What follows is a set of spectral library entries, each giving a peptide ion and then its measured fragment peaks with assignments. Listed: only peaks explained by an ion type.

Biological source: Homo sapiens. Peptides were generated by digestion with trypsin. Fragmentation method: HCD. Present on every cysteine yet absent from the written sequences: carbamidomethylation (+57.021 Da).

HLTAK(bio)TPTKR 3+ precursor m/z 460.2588
(110.071; 100) "imm. H"
(175.119; 40) "y1"
(223.155; 39) "a2"
(251.148; 42) "b2"
(251.160; 8) "y4^2+"
(303.214; 9) "y2"
(352.197; 8) "b3"
(389.208; 9) "b5^2+"
(478.770; 15) "y6^2+"
(501.314; 84) "y4"
(514.288; 10) "y7^2+"
(564.813; 25) "y8^2+"
(602.361; 30) "y5"
(612.348; 6) "y9-H2O^2+"
(621.355; 12) "y9^2+"
(749.407; 1) "a5"
(777.402; 4) "b5"
(860.440; 3) "b6-H2O"
(878.449; 3) "b6"
(956.536; 7) "y6"
(1027.571; 5) "y7"
(1128.612; 2) "y8"
Certainty: highly likely, 90%